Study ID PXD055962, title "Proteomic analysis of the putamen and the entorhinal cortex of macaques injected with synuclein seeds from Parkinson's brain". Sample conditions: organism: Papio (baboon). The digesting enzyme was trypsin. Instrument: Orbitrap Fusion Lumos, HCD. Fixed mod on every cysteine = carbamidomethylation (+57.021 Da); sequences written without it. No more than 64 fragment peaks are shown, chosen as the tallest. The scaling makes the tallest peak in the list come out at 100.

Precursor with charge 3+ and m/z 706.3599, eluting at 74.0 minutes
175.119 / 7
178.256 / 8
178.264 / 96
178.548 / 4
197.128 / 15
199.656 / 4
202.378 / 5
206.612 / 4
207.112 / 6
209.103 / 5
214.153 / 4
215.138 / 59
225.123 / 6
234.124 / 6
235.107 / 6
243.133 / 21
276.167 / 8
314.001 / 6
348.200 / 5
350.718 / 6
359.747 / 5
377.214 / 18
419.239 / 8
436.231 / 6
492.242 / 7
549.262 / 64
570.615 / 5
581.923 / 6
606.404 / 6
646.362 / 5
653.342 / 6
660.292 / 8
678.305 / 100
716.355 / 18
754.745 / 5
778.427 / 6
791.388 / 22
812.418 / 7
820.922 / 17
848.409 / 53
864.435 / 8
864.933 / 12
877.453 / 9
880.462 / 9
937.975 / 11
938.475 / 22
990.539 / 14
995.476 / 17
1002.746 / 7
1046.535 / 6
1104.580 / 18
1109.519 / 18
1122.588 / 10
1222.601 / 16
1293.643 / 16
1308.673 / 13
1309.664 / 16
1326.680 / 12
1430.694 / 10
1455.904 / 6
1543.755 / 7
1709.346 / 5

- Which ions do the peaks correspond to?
  175.119	y1 +R
276.167	y2 +T
377.214	y3 +T
492.242	y4 +D
549.262	y5 +G
678.305	y6 +E
791.388	y7 +I
848.409	y8 +G
995.476	y9 +F
1109.519	y10 +N
1222.601	y11 +L
1293.643	y12 +A
1430.694	y13 +H
820.922	y15 2+ +PL
864.435	y16 2+ +S
937.975	y17 2+ +F
243.133	b2 +EL
1122.588	b10
1326.680	b12 +FG
660.292	y6-H2O
225.123	b2-H2O
877.453	b8-H2O
990.539	b9-H2O
1104.580	b10-H2O
1308.673	b12-H2O
1309.664	b12-NH3
215.138	a2
207.112	FS-CO internal
209.103	HA internal
235.107	FS internal
348.200	PLH internal
419.239	PLHA internal
436.231	HALN internal
646.362	PLHALN internal
864.933	y16 2+ 13C
938.475	y17 2+ 13C

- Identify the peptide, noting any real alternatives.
  ELFSPLHALNFGIEGDTTR
Estimated probability: 0.99